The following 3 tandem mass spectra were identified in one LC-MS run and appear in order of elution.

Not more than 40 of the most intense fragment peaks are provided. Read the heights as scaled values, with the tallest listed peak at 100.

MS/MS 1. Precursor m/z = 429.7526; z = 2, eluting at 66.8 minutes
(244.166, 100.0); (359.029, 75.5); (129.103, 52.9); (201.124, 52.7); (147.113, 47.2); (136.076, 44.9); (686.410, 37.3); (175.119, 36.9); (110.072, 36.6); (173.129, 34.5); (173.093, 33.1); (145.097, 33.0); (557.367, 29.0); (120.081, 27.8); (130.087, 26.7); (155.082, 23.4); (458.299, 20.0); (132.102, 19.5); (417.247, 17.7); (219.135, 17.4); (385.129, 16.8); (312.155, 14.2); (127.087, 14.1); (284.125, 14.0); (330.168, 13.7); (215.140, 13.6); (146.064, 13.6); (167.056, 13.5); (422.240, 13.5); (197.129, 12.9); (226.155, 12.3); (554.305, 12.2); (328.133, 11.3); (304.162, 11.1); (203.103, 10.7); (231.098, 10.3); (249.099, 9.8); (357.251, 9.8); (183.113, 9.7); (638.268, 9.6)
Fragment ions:
147.11 y1
244.17 y2
357.25 y3
458.30 y4
557.37 y5
686.41 y6
173.09 b2
129.10 y1-H2O
130.09 y1-NH3
226.16 y2-H2O
155.08 b2-H2O
284.13 b3-H2O
145.10 a2
312.16 int TEV-H2O
330.17 int TEV
Possible peptides:
1) ATEVTLPK: firm
Modifications: none | Backbone bonds with an ion: 6 of 7 | Order not fixed by the main ion series: A1-T2

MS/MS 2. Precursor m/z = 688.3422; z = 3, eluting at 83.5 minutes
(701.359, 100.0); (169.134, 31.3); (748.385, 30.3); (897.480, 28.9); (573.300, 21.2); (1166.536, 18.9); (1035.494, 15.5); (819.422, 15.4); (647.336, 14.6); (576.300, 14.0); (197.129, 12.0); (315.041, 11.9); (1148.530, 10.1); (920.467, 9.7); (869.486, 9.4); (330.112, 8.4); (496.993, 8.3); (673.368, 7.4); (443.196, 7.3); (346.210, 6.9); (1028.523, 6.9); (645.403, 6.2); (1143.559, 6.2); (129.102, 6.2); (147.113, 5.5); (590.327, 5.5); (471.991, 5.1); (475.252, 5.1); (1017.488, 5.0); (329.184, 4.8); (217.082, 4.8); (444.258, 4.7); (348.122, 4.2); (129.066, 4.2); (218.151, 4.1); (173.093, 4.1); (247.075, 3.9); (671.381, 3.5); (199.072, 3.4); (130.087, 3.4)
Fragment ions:
147.11 y1
218.15 y2
346.21 y3
475.25 y4
576.30 y5
647.34 y6
748.39 y7
819.42 y8
920.47 y9
1035.49 y10
1166.54 y11
444.26 b4
573.30 b5
701.36 b6
897.48 b8
1028.52 b9
1143.56 b10
129.10 y1-H2O
130.09 y1-NH3
329.18 y3-NH3
1017.49 y10-H2O
1148.53 y11-H2O
673.37 a6
869.49 a8
169.13 int PV-CO
173.09 int TA
197.13 int PV
199.07 int SE-H2O
217.08 int SE
247.08 int MD
330.11 int MDT-H2O
348.12 int MDT
443.20 int PVMD
Possible peptides:
1) RSLSEQPVMDTATATEQAK: firm
Modifications: none | Backbone bonds with an ion: 14 of 18 | Order not fixed by the main ion series: R1-S4, P7-V8

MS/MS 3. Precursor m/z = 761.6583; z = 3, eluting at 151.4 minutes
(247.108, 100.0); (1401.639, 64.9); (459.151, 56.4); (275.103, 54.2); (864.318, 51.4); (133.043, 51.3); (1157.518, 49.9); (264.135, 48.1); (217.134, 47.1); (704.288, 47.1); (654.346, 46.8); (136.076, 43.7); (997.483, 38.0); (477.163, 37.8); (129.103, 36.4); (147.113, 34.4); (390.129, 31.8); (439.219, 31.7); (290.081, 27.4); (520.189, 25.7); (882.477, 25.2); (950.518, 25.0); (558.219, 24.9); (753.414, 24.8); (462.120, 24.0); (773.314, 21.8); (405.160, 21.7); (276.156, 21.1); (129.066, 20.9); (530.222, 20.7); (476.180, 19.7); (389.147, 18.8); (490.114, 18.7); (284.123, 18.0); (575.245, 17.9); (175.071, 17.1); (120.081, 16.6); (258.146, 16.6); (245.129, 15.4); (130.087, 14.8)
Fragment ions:
147.11 y1
276.16 y2
439.22 y3
654.35 y5
753.41 y6
997.48 y8
1157.52 y9
1401.64 y11
129.10 y1-H2O
130.09 y1-NH3
258.15 y2-H2O
275.10 b2-NH3
389.15 b3-H2O
390.13 b3-NH3
476.18 b4-H2O
477.16 b4-NH3
575.25 b5-H2O
704.29 b6-H2O
864.32 b7-H2O
264.14 a2
217.13 int PF-CO
245.13 int PF
290.08 int EC(cam)
405.16 int C(cam)PF
520.19 int PFC(cam)D
120.08 Imm-F
133.04 Imm-C(cam)
136.08 Imm-Y
Possible peptides:
1) QYDSVEC(cam)PFC(cam)DEVSKYEK: good
Modifications: carbamidomethylation on C7 and carbamidomethylation on C10 | Backbone bonds with an ion: 8 of 17 | Order not fixed by the main ion series: Q1-C7, P8-F9, D11-E12, S14-K15

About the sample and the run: The analysed material came from Homo sapiens. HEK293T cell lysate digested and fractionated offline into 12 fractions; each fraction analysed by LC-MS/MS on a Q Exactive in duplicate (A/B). Conditions of this sample: strain: HEK293T; material: cells; method: Q Exactive, data-dependent MS/MS. The enzyme used for digestion was trypsin. Fragmentation technique: HCD.